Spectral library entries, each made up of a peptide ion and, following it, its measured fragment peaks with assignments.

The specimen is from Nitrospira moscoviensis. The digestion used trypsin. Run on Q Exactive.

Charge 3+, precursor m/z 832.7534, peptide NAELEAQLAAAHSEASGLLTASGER
175.12	21	y_1
186.09	100	b_2
197.13	15	internal-LT-H2O
200.10	13	internal-AQ
201.09	13	internal-AE
209.10	8	internal-AH
215.14	15	internal-LT
225.12	8	internal-EL-H2O
227.10	7	?
228.13	9	?
242.15	39	internal-QL
243.13	18	internal-EL
256.09	15	?
258.14	8	internal-SGL
280.09	8	?
296.16	7	internal-AEL-H2O
297.12	10	b_3-H2O
298.10	18	b_3-NH3
299.17	6	?
311.14	11	internal-EAQ-H2O
313.19	11	internal-AQL
314.17	12	internal-AEL
315.13	89	b_3
329.15	12	internal-EAQ
342.13	18	?
354.17	7	?
361.18	8	y_3
384.23	7	internal-AQLA
399.15	14	?
428.22	12	b_4
442.23	10	internal-LEAQ
448.22	14	y_4
470.23	7	?
519.25	18	y_5
545.31	9	?
620.30	33	y_6
698.85	7	y_14-H2O 2+
699.34	7	y_14-NH3 2+
707.85	16	y_14 2+
733.39	27	y_7
778.89	9	y_16 2+
787.44	8	?
814.40	14	y_17 2+
870.95	11	y_18 2+
903.49	23	y_9
926.47	14	y_19-NH3 2+
967.00	13	?
970.50	20	y_20 2+
990.52	28	y_10
1024.51	7	?
1026.51	8	y_21-NH3 2+
1035.02	15	y_21 2+
1060.03	13	?
1061.56	29	y_11
1091.56	12	y_22 2+
1109.57	11	?
1190.61	24	y_12
1191.60	25	y_24 2+
1247.65	7	?
1277.64	64	y_13
1414.70	42	y_14
1485.73	27	y_15
1556.77	23	y_16
1627.81	15	y_17
Conf.: 99%

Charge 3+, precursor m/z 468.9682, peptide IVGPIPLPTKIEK
101.07	4	?
109.07	4	?
110.07	15	?
116.07	4	?
120.08	13	?
123.08	7	?
127.09	40	?
129.10	41	y_1-H2O
130.07	4	?
130.09	7	y_1-NH3
136.08	12	?
139.08	4	?
147.11	10	y_1
155.08	100	?
159.09	7	?
171.11	3	?
175.12	15	?
183.15	62	?
185.17	89	a_2
199.11	5	?
199.18	27	?
206.08	6	?
211.15	21	?
213.16	24	b_2
224.09	5	?
225.11	3	?
227.13	11	?
227.18	4	?
230.15	4	?
239.09	3	?
239.13	4	?
240.17	14	?
250.16	3	?
253.11	4	?
254.15	6	internal-VGP
258.15	4	y_2-H2O
268.17	13	internal-GPI
276.16	4	y_2
280.13	4	?
281.10	8	?
283.09	3	?
327.20	24	internal-PTK
339.24	8	a_4
358.22	6	y_6 2+
367.23	6	b_4
389.24	4	y_3
422.28	5	?
440.29	14	internal-LPTK
452.32	4	a_5
463.29	3	y_8 2+
480.32	9	b_5
517.33	7	y_4
537.34	5	internal-PLPTK
569.33	9	internal-PTKIE
632.41	7	?
650.43	9	internal-PLPTKI
697.42	4	y_6-H2O
709.34	30	?
715.44	53	y_6
779.46	6	?
822.42	4	?
828.52	4	y_7
925.57	38	y_8
927.57	3	?
Conf.: 99%

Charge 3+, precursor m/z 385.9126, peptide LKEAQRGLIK
84.05	2	imm(E-H2O)
84.08	60	imm(K-NH3)
86.10	65	imm(L/I)
101.07	1	imm(Q)
101.11	2	imm(K)
102.06	2	imm(E)
129.10	100	y_1-H2O
130.09	23	y_1-NH3
147.11	23	y_1
155.08	1	?
173.09	2	?
197.17	1	?
225.16	2	b_2-NH3
240.13	2	?
242.19	3	b_2
260.20	5	y_2
311.14	1	?
314.18	3	?
369.72	1	?
371.23	1	b_3
378.23	1	?
383.72	2	b_7-NH3 2+
392.23	2	b_7 2+
393.26	3	y_7 2+
426.26	1	?
434.77	5	?
448.77	6	b_8 2+
457.78	7	y_8 2+
485.25	1	internal-EAQR
513.31	2	y_9-NH3 2+
521.82	6	y_9 2+
524.26	2	?
526.31	2	?
542.27	2	?
609.34	1	?
611.40	1	?
627.36	4	?
637.34	3	?
638.34	1	?
639.39	1	?
655.35	9	?
657.39	1	?
714.46	1	y_6
722.42	2	?
740.44	6	?
750.42	1	?
755.45	2	?
766.42	1	b_7-NH3
768.44	6	?
783.45	3	b_7
784.44	1	?
785.50	6	y_7
786.48	3	?
868.54	3	a_8
869.53	2	?
896.53	4	b_8
914.54	5	y_8
Conf.: 99%

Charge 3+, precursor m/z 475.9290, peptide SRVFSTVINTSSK
110.07	20	?
115.08	10	?
120.08	100	imm(F)
123.08	15	?
125.07	10	?
129.10	92	y_1-H2O
130.09	24	y_1-NH3
136.08	24	?
141.10	11	?
143.08	8	?
147.11	35	y_1
155.11	35	?
157.13	29	?
167.06	8	?
171.08	11	?
173.13	18	?
175.12	20	?
183.15	8	?
185.13	8	?
185.17	17	?
188.10	8	internal-NT-CO
199.11	8	?
200.14	8	internal-IN-CO
201.11	17	?
205.10	40	?
216.10	23	internal-NT
216.13	10	y_2-H2O
227.11	14	b_2-NH3
228.14	13	internal-IN
231.65	8	?
234.15	39	y_2
239.10	14	?
244.14	14	b_2
295.10	9	?
299.06	10	?
321.18	43	y_3
326.18	9	b_3-NH3
329.19	8	internal-INT
337.69	8	?
343.21	15	b_3
357.21	17	?
400.23	10	?
422.22	45	y_4
462.28	11	a_4
490.28	25	b_4
518.26	14	y_5-H2O
519.24	26	y_5-NH3
536.27	84	y_5
549.31	9	?
559.30	24	b_5-H2O
577.31	18	b_5
631.34	12	y_6-H2O
632.34	12	?
634.33	23	?
642.33	9	?
649.35	90	y_6
660.35	65	b_6-H2O
674.37	9	?
678.36	73	b_6
705.41	8	?
741.40	9	?
748.42	14	y_7
749.43	40	a_7
777.43	34	b_7
Conf.: 99%

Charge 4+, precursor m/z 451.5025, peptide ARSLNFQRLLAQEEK
129.07	12	?
129.10	92	y_1-H2O
130.09	42	y_1-NH3
136.08	13	?
143.08	30	?
143.12	21	?
147.11	53	y_1
155.08	22	?
157.13	19	?
159.09	13	?
159.11	17	?
166.98	15	?
173.09	13	?
173.13	17	?
183.11	10	?
187.14	100	?
197.08	20	?
197.13	14	?
200.10	21	?
200.64	34	?
201.09	11	?
201.12	21	?
211.12	20	b_2-NH3
212.10	12	?
215.14	20	?
226.16	14	?
228.15	17	b_2
240.13	24	?
244.17	45	?
251.13	10	?
256.13	15	?
258.15	57	y_2-H2O
276.16	35	y_2
277.14	21	?
286.14	28	?
293.14	19	?
298.18	10	?
315.18	29	b_3
341.18	11	?
369.18	14	?
387.19	42	y_3-H2O
391.24	17	?
400.27	13	a_4
417.02	15	?
428.26	36	b_4
430.23	10	?
478.76	36	b_8-NH3 2+
482.27	10	?
487.27	33	b_8 2+
500.28	10	?
516.23	24	y_4-NH3
521.30	10	?
534.34	14	?
535.30	15	b_9-NH3 2+
542.31	37	b_5
577.84	10	?
586.36	16	?
591.35	27	b_10-H2O 2+
604.29	14	y_5
630.31	22	?
631.32	32	?
632.31	31	?
745.40	10	?
761.46	33	?
Conf.: 99%